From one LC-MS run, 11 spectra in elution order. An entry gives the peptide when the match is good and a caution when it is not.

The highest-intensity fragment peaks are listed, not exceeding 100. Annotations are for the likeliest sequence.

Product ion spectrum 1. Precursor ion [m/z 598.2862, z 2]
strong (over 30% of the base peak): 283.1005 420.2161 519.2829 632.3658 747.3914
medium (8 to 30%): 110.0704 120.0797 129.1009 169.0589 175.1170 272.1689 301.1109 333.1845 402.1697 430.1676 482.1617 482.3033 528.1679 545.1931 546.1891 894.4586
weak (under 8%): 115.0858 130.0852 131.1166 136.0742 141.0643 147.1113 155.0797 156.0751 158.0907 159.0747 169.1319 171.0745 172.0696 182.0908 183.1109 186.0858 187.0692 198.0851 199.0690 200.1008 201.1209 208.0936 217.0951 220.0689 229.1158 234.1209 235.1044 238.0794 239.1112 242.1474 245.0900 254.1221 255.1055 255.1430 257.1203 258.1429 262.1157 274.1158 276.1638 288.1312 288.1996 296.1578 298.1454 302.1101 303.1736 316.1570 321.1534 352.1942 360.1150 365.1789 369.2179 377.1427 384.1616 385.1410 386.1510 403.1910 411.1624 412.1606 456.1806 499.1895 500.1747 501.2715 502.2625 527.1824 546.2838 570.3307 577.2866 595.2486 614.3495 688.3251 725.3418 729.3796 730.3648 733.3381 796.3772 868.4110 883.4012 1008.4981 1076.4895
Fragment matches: 175.1170 is y1, 276.1638 is y2, 333.1845 is y3, 420.2161 is y4, 519.2829 is y5, 632.3658 is y6, 747.3914 is y7, 894.4586 is y8, 1008.4981 is y9, 187.0692 is b2, 301.1109 is b3, 158.0907 is y1-NH3, 316.1570 is y3-NH3, 403.1910 is y4-NH3, 501.2715 is y5-H2O, 614.3495 is y6-H2O, 729.3796 is y7-H2O, 730.3648 is y7-NH3, 169.0589 is b2-H2O, 283.1005 is b3-H2O, 430.1676 is b4-H2O, 545.1931 is b5-H2O, 159.0747 is a2, 172.0696 is int GN, 201.1209 is int DI-CO, 229.1158 is int DI, 234.1209 is int NF-CO, 262.1157 is int NF, 377.1427 is int NFD, 120.0797 is imm. F
Potential peptides: {"EGNFDIVSGTR as its M+1 isotope": "90%"}
Bonds covered: 9 of 10; Organism: Homo sapiens; Neutral mass: 1194.558 Da (M+1 peak)

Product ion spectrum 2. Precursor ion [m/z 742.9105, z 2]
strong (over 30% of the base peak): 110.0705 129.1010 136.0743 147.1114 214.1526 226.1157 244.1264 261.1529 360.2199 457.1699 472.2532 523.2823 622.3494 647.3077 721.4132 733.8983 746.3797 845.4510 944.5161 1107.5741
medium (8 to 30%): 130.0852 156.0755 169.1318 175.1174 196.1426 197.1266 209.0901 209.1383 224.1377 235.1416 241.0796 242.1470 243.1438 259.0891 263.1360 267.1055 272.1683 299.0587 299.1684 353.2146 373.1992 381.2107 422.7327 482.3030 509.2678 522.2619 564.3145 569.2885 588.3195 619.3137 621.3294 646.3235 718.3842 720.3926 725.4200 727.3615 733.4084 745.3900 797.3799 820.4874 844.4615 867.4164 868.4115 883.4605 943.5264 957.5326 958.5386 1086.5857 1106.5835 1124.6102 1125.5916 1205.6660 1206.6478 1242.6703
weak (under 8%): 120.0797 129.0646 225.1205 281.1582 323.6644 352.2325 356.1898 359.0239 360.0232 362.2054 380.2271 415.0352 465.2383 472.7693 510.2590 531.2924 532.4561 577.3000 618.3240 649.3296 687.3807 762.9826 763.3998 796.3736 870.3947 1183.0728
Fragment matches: 147.1114 is y1, 261.1529 is y2, 360.2199 is y3, 523.2823 is y4, 622.3494 is y5, 721.4132 is y6, 820.4874 is y7, 957.5326 is y8, 1086.5857 is y9, 1242.6703 is y11, 242.1470 is b2, 299.1684 is b3, 763.3998 is b7, 129.1010 is y1-H2O, 130.0852 is y1-NH3, 243.1438 is y2-H2O, 244.1264 is y2-NH3, 224.1377 is b2-H2O, 225.1205 is b2-NH3, 281.1582 is b3-H2O, 380.2271 is b4-H2O, 381.2107 is b4-NH3, 509.2678 is b5-H2O, 646.3235 is b6-H2O, 647.3077 is b6-NH3, 323.6644 is b6-H2O^2+, 745.3900 is b7-H2O, 746.3797 is b7-NH3, 373.1992 is b7-H2O^2+, 844.4615 is b8-H2O, 845.4510 is b8-NH3, 422.7327 is b8-H2O^2+, 943.5264 is b9-H2O, 944.5161 is b9-NH3, 1106.5835 is b10-H2O, 1107.5741 is b10-NH3, 1205.6660 is b11-H2O, 1206.6478 is b11-NH3, 214.1526 is a2, 733.4084 is precursor-H2O^2+, 733.8983 is precursor-NH3^2+, 235.1416 is int VY-CO, 263.1360 is int VY, 267.1055 is int EH, 362.2054 is int VVY, 465.2383 is int VEHV, 110.0705 is imm. H, 136.0743 is imm. Y, 958.5386 is y8 isotope
Potential peptides: {"QIGVEHVVVYVNK as its M+1 isotope": "90%"}
Bonds covered: 11 of 12; Organism: Homo sapiens; Neutral mass: 1483.806 Da (M+1 peak)

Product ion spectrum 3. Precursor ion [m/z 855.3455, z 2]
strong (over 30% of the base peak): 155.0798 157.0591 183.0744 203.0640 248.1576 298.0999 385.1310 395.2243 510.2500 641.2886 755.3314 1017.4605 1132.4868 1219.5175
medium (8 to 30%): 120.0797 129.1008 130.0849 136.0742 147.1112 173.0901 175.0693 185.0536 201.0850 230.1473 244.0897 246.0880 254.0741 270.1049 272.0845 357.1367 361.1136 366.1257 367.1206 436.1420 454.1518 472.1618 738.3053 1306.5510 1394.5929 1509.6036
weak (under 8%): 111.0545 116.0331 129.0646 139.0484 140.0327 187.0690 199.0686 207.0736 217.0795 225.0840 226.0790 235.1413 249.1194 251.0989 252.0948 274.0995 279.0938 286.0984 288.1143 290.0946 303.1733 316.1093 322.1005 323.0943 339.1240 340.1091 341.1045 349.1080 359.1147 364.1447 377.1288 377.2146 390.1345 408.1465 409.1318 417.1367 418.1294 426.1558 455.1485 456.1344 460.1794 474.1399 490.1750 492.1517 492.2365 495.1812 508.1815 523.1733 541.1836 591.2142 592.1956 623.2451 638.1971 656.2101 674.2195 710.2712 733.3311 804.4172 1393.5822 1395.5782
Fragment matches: 147.1112 is y1, 248.1576 is y2, 395.2243 is y3, 510.2500 is y4, 641.2886 is y5, 755.3314 is y6, 1017.4605 is y8, 1132.4868 is y9, 1219.5175 is y10, 1306.5510 is y11, 1393.5822 is y12, 201.0850 is b2, 316.1093 is b3, 490.1750 is b5, 129.1008 is y1-H2O, 130.0849 is y1-NH3, 230.1473 is y2-H2O, 377.2146 is y3-H2O, 492.2365 is y4-H2O, 738.3053 is y6-NH3, 183.0744 is b2-H2O, 298.0999 is b3-H2O, 385.1310 is b4-H2O, 472.1618 is b5-H2O, 674.2195 is b7-H2O, 173.0901 is a2, 288.1143 is a3, 157.0591 is int SS-H2O, 175.0693 is int SS, 185.0536 is int DS-H2O, 187.0690 is int AD, 203.0640 is int DS, 246.0880 is int NM, 249.1194 is int FT, 251.0989 is int DY-CO, 272.0845 is int DSS-H2O, 274.0995 is int ADS, 279.0938 is int DY, 290.0946 is int DSS, 361.1136 is int NMD, 364.1447 is int DFT, 366.1257 is int SDY, 377.1288 is int DSSS, 460.1794 is int VNMD, 508.1815 is int NMDF, 120.0797 is imm. F, 136.0742 is imm. Y, 1394.5929 is y12 isotope
Potential peptides: {"EADSSSDYVNMDFTK as its M+1 isotope": "90%"}
Bonds covered: 12 of 14; Organism: Homo sapiens; Neutral mass: 1708.676 Da (M+1 peak)

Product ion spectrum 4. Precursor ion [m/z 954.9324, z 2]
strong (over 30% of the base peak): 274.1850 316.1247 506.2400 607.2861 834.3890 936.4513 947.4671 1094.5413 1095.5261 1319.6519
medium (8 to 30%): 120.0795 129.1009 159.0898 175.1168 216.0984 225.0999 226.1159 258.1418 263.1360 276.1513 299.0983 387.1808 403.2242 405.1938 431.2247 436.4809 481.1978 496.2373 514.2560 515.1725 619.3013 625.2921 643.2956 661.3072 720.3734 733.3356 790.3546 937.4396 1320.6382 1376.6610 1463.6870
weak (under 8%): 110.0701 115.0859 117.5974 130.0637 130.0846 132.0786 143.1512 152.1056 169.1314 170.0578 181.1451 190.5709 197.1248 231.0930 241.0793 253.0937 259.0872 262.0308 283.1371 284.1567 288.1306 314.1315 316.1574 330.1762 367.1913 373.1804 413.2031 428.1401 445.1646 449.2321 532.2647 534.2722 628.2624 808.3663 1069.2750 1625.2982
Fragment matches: 175.1168 is y1, 274.1850 is y2, 403.2242 is y3, 532.2647 is y4, 619.3013 is y5, 733.3356 is y6, 834.3890 is y7, 947.4671 is y8, 1094.5413 is y9, 1319.6519 is y11, 1376.6610 is y12, 1463.6870 is y13, 316.1247 is b2, 445.1646 is b3, 514.2560 is y4-H2O, 288.1306 is a2, 226.1159 is int PQ, 231.0930 is int EE-CO, 241.0793 is int EE-H2O, 259.0872 is int EE, 283.1371 is int GPQ, 373.1804 is int PQF, 120.0795 is imm. F, 159.0898 is imm. W
Potential peptides: {"WEESGPQFITNSEEVR as its M+1 isotope": "90%"}
Bonds covered: 13 of 15; Organism: Homo sapiens; Neutral mass: 1907.850 Da (M+1 peak)

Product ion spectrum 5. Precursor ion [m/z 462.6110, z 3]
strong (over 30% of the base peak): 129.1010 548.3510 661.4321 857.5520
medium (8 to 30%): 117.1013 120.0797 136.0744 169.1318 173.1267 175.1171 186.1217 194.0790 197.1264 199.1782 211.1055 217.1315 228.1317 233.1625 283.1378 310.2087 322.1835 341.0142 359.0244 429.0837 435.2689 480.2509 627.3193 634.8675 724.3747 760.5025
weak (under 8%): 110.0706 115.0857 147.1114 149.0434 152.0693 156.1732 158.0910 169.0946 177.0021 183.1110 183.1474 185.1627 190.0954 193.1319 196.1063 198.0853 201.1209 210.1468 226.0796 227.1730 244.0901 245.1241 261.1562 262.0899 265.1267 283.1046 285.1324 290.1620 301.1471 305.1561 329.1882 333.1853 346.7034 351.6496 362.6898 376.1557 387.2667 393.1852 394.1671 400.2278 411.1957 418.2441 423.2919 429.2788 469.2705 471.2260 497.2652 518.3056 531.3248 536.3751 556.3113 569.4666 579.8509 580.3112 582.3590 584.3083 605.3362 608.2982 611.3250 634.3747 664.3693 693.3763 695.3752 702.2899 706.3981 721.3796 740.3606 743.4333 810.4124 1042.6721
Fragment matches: 175.1171 is y1, 322.1835 is y2, 435.2689 is y3, 548.3510 is y4, 661.4321 is y5, 760.5025 is y6, 857.5520 is y7, 429.2788 is y7^2+, 1042.6721 is y9, 228.1317 is b2, 158.0910 is y1-NH3, 305.1561 is y2-NH3, 418.2441 is y3-NH3, 531.3248 is y4-NH3, 634.3747 is y11-H2O^2+, 634.8675 is y11-NH3^2+, 211.1055 is b2-NH3, 608.2982 is b6-NH3, 169.1318 is int PV-CO, 186.1217 is int GK, 197.1264 is int PV, 199.1782 is int IL-CO, 227.1730 is int IL, 233.1625 is int LF-CO, 244.0901 is int QD, 261.1562 is int LF, 301.1471 is int DGK, 310.2087 is int PVI, 423.2919 is int PVIL, 536.3751 is int PVILL, 120.0797 is imm. F
Potential peptides: {"VQDGKPVILLFR as its M+1 isotope": "90%"}
Bonds covered: 9 of 11; Organism: Homo sapiens; Neutral mass: 1384.811 Da (M+1 peak)

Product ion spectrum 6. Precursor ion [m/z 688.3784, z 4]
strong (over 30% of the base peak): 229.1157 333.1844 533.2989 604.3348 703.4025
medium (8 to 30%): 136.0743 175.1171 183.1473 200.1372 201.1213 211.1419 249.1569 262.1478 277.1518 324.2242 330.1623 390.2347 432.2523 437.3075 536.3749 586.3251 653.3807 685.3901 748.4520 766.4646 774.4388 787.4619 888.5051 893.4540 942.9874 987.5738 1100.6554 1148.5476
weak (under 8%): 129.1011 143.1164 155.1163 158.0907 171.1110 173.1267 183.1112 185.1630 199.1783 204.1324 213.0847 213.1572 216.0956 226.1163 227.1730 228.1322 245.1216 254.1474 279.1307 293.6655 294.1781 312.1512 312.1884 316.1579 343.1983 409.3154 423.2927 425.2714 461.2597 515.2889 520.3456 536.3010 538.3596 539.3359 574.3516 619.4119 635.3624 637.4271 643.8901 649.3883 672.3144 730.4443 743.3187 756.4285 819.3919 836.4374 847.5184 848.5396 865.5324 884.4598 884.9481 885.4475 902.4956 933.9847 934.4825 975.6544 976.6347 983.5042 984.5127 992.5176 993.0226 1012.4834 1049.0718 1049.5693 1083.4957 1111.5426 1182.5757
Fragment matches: 175.1171 is y1, 262.1478 is y2, 333.1844 is y3, 432.2523 is y4, 533.2989 is y5, 604.3348 is y6, 703.4025 is y7, 774.4388 is y8, 902.4956 is y9, 993.0226 is y20^2+, 229.1157 is b2, 330.1623 is b3, 653.3807 is b6, 766.4646 is b7, 865.5324 is b8, 158.0907 is y1-NH3, 245.1216 is y2-NH3, 316.1579 is y3-NH3, 515.2889 is y5-H2O, 586.3251 is y6-H2O, 293.6655 is y6-H2O^2+, 685.3901 is y7-H2O, 343.1983 is y7-H2O^2+, 756.4285 is y8-H2O, 884.9481 is y18-H2O^2+, 934.4825 is y19-H2O^2+, 312.1512 is b3-H2O, 748.4520 is b7-H2O, 847.5184 is b8-H2O, 201.1213 is a2, 171.1110 is int AV, 183.1473 is int PL-CO, 185.1630 is int LV-CO, 199.1783 is int LL-CO, 200.1372 is int GK[Acetyl]-CO, 211.1419 is int PL, 213.1572 is int LV, 216.0956 is int SQ, 226.1163 is int PQ, 227.1730 is int LL, 228.1322 is int GK[Acetyl], 294.1781 is int TPL-H2O, 312.1884 is int TPL, 324.2242 is int PLL, 425.2714 is int TPLL, 437.3075 is int PLLL, 536.3749 is int PLLLV, 143.1164 is imm. K(ac), 885.4475 is y18-H2O^2+ isotope
Potential peptides: {"VETPLLLVVNGK[Acetyl]PQGSSSQAVATVASR": "99%"}
Bonds covered: 14 of 26; Organism: Homo sapiens; Neutral mass: 2749.484 Da

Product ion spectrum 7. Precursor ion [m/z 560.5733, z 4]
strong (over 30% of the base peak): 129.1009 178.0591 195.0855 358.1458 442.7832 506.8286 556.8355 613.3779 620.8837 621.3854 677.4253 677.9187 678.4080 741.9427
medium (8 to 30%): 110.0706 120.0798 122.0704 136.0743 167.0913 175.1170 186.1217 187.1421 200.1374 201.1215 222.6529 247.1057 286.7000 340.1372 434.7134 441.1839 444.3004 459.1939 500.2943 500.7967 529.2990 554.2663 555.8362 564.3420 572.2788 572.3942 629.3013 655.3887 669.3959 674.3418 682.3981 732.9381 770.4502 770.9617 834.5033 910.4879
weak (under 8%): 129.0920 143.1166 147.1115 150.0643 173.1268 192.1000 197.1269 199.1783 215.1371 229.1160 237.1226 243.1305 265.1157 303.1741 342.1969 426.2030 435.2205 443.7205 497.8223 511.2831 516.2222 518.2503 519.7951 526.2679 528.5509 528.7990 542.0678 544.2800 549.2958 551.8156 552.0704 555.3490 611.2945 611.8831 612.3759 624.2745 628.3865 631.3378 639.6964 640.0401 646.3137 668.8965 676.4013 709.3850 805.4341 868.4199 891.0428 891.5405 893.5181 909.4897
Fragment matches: 147.1115 is y1, 572.3942 is y4, 286.7000 is y4^2+, 506.8286 is y8^2+, 564.3420 is y9^2+, 620.8837 is y10^2+, 677.4253 is y11^2+, 741.9427 is y12^2+, 834.5033 is y14^2+, 891.0428 is y15^2+, 682.3981 is y17^3+, 195.0855 is b2, 358.1458 is b3, 459.1939 is b4, 572.2788 is b5, 629.3013 is b6, 443.7205 is b8^2+, 129.1009 is y1-H2O, 200.1374 is y3-NH3^2+, 497.8223 is y8-H2O^2+, 555.8362 is y9-NH3^2+, 611.8831 is y10-H2O^2+, 612.3759 is y10-NH3^2+, 732.9381 is y12-H2O^2+, 340.1372 is b3-H2O, 441.1839 is b4-H2O, 554.2663 is b5-H2O, 611.2945 is b6-H2O, 868.4199 is b8-H2O, 434.7134 is b8-H2O^2+, 167.0913 is a2, 544.2800 is a5, 186.1217 is int GK, 187.1421 is int TI-CO, 197.1269 is int TI-H2O, 201.1215 is int ID-CO, 215.1371 is int TI, 229.1160 is int ID, 237.1226 is int YT-CO, 243.1305 is int EI, 247.1057 is int YT-H2O, 265.1157 is int YT, 342.1969 is int IID, 435.2205 is int YTIG, 110.0706 is imm. H, 136.0743 is imm. Y, 621.3854 is y10^2+ isotope, 891.5405 is y15^2+ isotope
Potential peptides: {"GHYTIGKEIIDLVLDRIRK": "99%"}
Bonds covered: 12 of 18; Neutral mass: 2238.264 Da

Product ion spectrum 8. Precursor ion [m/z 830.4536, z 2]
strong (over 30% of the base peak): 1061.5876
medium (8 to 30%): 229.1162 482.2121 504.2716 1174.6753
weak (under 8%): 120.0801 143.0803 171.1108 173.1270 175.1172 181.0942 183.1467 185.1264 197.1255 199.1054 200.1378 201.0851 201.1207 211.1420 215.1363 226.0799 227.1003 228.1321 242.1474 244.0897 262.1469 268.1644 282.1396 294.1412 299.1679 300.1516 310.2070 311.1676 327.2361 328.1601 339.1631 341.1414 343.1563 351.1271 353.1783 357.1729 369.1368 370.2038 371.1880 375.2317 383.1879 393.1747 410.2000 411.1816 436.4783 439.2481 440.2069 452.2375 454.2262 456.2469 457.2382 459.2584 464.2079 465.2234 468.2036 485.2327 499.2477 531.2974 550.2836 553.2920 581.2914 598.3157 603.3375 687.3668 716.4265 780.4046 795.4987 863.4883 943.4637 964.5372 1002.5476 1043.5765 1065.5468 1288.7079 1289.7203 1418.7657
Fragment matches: 175.1172 is y1, 262.1469 is y2, 375.2317 is y3, 504.2716 is y4, 603.3375 is y5, 716.4265 is y6, 863.4883 is y7, 964.5372 is y8, 1061.5876 is y9, 531.2974 is y9^2+, 1174.6753 is y10, 1288.7079 is y11, 143.0803 is b2, 242.1474 is b3, 371.1880 is b4, 485.2327 is b5, 598.3157 is b6, 1043.5765 is y9-H2O, 353.1783 is b4-H2O, 468.2036 is b5-NH3, 581.2914 is b6-NH3, 457.2382 is a5, 171.1108 is int AV, 173.1270 is int LS-CO, 181.0942 is int PT-H2O, 183.1467 is int LP-CO, 199.1054 is int PT, 200.1378 is int NL-CO, 201.1207 is int LS, 211.1420 is int LP, 226.0799 is int EN-H2O, 228.1321 is int NL, 229.1162 is int VE, 244.0897 is int EN, 282.1396 is int AVE-H2O, 300.1516 is int AVE, 339.1631 is int ENL-H2O, 343.1563 is int VEN, 357.1729 is int ENL, 454.2262 is int ENLP, 459.2584 is int LPTF, 687.3668 is int PTFLVE, 120.0801 is imm. F, 1289.7203 is y11 isotope
Potential peptides: {"AAVENLPTFLVELSR as its M+1 isotope": "90%"}
Bonds covered: 13 of 14; Organism: Homo sapiens; Neutral mass: 1658.893 Da (M+1 peak)

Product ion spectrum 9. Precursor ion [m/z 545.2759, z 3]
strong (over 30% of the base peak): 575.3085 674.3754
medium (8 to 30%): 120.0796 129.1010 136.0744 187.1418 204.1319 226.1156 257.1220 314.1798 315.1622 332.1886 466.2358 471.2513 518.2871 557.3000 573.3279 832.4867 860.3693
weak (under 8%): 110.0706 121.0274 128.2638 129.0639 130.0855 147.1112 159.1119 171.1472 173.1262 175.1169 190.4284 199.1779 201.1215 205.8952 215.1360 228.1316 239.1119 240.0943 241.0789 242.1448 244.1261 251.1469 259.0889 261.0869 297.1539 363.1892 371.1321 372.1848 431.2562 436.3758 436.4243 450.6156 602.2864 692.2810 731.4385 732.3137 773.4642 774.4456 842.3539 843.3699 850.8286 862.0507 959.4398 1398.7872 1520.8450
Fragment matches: 147.1112 is y1, 204.1319 is y2, 332.1886 is y3, 431.2562 is y4, 518.2871 is y5, 575.3085 is y6, 674.3754 is y7, 215.1360 is b2, 471.2513 is b4, 602.2864 is b5, 860.3693 is b7, 959.4398 is b8, 129.1010 is y1-H2O, 130.0855 is y1-NH3, 314.1798 is y3-H2O, 315.1622 is y3-NH3, 557.3000 is y6-H2O, 842.3539 is b7-H2O, 187.1418 is a2, 226.1156 is int VGS-H2O, 228.1316 is int VQ, 241.0789 is int EE-H2O, 242.1448 is int LQ, 244.1261 is int VGS, 257.1220 is int QQ, 259.0889 is int EE, 261.0869 is int ME, 372.1848 is int GSVQ
Potential peptides: {"TLQQMEEVVGSVQGK as its M+1 isotope": "90%"}
Bonds covered: 11 of 14; Organism: Homo sapiens; Neutral mass: 1632.806 Da (M+1 peak)

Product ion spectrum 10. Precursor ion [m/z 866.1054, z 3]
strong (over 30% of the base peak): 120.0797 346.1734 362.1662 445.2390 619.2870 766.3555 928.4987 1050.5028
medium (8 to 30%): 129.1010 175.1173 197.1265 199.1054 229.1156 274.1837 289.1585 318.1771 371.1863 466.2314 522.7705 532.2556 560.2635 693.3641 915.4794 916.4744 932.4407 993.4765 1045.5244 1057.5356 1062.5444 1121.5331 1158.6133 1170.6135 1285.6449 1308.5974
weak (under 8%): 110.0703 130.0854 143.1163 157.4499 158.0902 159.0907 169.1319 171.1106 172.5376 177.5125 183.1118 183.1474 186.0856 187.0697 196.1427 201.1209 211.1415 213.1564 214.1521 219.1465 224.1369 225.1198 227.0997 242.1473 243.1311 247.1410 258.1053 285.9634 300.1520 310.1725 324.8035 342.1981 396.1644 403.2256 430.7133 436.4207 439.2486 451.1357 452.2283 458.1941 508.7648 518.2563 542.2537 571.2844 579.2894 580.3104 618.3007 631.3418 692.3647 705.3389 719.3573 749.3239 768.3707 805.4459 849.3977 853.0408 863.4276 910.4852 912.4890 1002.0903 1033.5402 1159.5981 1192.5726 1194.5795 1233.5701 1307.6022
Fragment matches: 175.1173 is y1, 289.1585 is y3, 532.2556 is y5, 619.2870 is y6, 766.3555 is y7, 993.4765 is y9, 1050.5028 is y10, 1121.5331 is y11, 1192.5726 is y12, 1307.6022 is y13, 242.1473 is b2, 371.1863 is b3, 1062.5444 is b10, 915.4794 is b18^2+, 158.0902 is y1-NH3, 749.3239 is y7-NH3, 224.1369 is b2-H2O, 225.1198 is b2-NH3, 430.7133 is b8-H2O^2+, 932.4407 is b9-NH3, 466.2314 is b9-H2O^2+, 1045.5244 is b10-NH3, 522.7705 is b10-H2O^2+, 1158.6133 is b11-NH3, 693.3641 is b13-H2O^2+, 214.1521 is a2, 143.1163 is int LG-CO, 171.1106 is int LG, 186.0856 is int GQ, 187.0697 is int DA, 201.1209 is int LD-CO, 219.1465 is int VF-CO, 229.1156 is int LD, 243.1311 is int LE, 247.1410 is int VF, 258.1053 is int GAE, 300.1520 is int ELG, 342.1981 is int LLD, 110.0703 is imm. H, 120.0797 is imm. F, 159.0907 is imm. W, 1308.5974 is y13 isotope
Potential peptides: {"QLELGAEHALLLDAAGQVFSWGGGR as its M+1 isotope": "90%"}
Bonds covered: 13 of 24; Organism: Homo sapiens; Neutral mass: 2595.294 Da (M+1 peak)

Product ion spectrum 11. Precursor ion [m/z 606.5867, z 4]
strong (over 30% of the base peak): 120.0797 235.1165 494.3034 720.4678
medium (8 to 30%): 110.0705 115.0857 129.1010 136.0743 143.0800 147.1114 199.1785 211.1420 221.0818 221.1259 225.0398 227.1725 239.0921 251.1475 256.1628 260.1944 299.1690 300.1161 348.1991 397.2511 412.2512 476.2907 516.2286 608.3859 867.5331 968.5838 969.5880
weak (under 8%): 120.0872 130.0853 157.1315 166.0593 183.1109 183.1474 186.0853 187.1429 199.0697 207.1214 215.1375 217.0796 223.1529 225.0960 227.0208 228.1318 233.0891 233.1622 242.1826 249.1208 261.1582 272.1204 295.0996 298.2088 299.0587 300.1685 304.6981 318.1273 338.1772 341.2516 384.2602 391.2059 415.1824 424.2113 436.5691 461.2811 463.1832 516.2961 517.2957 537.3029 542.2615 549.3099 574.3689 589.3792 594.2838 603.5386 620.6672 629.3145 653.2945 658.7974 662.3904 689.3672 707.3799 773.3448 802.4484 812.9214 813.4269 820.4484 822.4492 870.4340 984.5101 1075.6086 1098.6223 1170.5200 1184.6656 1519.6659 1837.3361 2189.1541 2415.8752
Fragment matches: 147.1114 is y1, 260.1944 is y2, 397.2511 is y3, 494.3034 is y4, 720.4678 is y6, 867.5331 is y7, 968.5838 is y8, 549.3099 is y9^2+, 1184.6656 is y10, 143.0800 is b2, 256.1628 is b3, 1075.6086 is b11, 129.1010 is y1-H2O, 130.0853 is y1-NH3, 242.1826 is y2-H2O, 476.2907 is y4-H2O, 812.9214 is y14-H2O^2+, 537.3029 is b6-NH3, 115.0857 is a2, 183.1474 is int LP-CO, 186.0853 is int NA, 199.0697 is int SE-H2O, 199.1785 is int LL-CO, 207.1214 is int PH-CO, 211.1420 is int LP, 217.0796 is int SE, 221.1259 is int TF-CO, 223.1529 is int LH-CO, 225.0960 is int HS, 227.1725 is int LL, 228.1318 is int LN, 233.1622 is int FL-CO, 235.1165 is int PH, 249.1208 is int TF, 251.1475 is int LH, 261.1582 is int FL, 298.2088 is int ALL, 299.1690 is int LNA, 300.1161 is int SET-H2O, 318.1273 is int SET, 338.1772 is int LHS, 348.1991 is int LPH, 412.2512 is int ALLN, 461.2811 is int LLPH, 110.0705 is imm. H, 120.0797 is imm. F, 136.0743 is imm. Y, 813.4269 is y14-H2O^2+ isotope, 969.5880 is y8 isotope
Potential peptides: {"AALLNAILHSAYSETFLLPHLK as its M+1 isotope": "60%", "AALLN[Deamidated]AILHSAYSETFLLPHLK": "25%"}
The 1 Da shift has two readings: isotope or deamidation.
Organism: Homo sapiens; Neutral mass: 2422.318 Da (M+1 peak)

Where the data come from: The sample material stems from Homo sapiens. Digested with trypsin. The technique used to fragment the peptides was HCD.